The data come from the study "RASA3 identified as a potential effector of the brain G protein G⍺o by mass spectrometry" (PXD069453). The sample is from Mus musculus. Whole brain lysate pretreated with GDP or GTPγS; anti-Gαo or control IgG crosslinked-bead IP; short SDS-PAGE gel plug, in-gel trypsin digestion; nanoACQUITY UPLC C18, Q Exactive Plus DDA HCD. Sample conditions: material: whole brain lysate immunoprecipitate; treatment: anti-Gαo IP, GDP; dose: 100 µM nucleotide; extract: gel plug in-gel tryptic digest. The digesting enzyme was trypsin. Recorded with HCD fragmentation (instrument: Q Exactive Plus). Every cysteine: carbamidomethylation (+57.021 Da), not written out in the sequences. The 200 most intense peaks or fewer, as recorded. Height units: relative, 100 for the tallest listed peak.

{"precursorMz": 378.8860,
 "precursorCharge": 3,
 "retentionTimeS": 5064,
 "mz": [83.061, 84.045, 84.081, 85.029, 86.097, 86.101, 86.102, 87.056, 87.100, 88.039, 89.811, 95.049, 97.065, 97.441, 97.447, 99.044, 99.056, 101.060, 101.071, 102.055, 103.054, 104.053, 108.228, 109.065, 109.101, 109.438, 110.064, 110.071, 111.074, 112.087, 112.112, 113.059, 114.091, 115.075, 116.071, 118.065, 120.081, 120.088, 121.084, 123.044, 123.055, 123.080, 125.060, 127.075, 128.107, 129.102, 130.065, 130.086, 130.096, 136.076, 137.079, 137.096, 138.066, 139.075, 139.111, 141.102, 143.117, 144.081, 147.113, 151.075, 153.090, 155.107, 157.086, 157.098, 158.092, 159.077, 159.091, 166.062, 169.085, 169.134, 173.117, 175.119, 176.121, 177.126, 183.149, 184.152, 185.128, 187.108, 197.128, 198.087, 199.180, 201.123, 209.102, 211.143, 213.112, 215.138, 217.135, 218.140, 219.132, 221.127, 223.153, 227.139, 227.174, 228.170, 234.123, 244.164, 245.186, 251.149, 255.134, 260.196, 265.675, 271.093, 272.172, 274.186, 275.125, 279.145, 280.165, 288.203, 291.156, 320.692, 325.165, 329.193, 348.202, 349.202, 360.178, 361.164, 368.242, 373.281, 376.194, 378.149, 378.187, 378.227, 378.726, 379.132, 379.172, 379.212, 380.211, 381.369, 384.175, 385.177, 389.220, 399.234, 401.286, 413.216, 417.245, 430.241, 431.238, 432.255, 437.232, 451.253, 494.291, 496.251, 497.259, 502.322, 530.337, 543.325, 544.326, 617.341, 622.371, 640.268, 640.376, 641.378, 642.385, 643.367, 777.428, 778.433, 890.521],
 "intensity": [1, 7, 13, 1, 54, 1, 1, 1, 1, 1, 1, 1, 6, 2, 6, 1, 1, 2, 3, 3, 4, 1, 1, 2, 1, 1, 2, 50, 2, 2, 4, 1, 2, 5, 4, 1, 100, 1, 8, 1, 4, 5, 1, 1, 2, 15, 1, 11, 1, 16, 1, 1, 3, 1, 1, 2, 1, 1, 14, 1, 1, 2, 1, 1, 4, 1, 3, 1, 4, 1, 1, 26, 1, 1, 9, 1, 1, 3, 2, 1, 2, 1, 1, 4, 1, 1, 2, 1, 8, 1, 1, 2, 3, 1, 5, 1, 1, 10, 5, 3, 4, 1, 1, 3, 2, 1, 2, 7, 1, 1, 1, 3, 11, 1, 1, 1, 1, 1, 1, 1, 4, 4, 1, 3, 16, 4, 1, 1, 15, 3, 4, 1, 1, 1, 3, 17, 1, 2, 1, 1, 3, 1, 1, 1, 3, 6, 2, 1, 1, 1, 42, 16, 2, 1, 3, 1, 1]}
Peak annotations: 175.119 -> y1 +R | 272.172 -> y2 +P | 329.193 -> y3 +G | 430.241 -> y4 +T | 543.325 -> y5 +L | 640.376 -> y6 +P | 320.692 -> y6(2+) | 777.428 -> y7 +H | 389.220 -> y7(2+) | 890.521 -> y8 +L | 494.291 -> y9(2+) +P | 158.092 -> y1-NH3 | 413.216 -> y4-NH3 | 622.371 -> y6-H2O | 217.135 -> a2 | 159.077 -> TG internal | 183.149 -> PL-CO internal | 197.128 -> LT-H2O internal | 211.143 -> PL internal | 215.138 -> LT internal | 223.153 -> LH-CO internal | 251.149 -> LH internal | 348.202 -> PLH internal | 86.097 -> imm. L/I | 110.071 -> imm. H | 112.087 -> imm. R-NH3 | 120.081 -> imm. F | 111.074 -> imm. H isotope | 121.084 -> imm. F isotope | 176.121 -> y1 isotope | 184.152 -> PL-CO internal isotope | 544.326 -> y5 isotope | 641.378 -> y6 isotope | 642.385 -> y6 2nd isotope | 778.433 -> y7 isotope
Best candidate: FPLHPLTGPR (99%)
PTMs: none; Intensity explained: 55%; Bond coverage: 9 of 9; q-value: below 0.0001; Observed mass: 1133.636 Da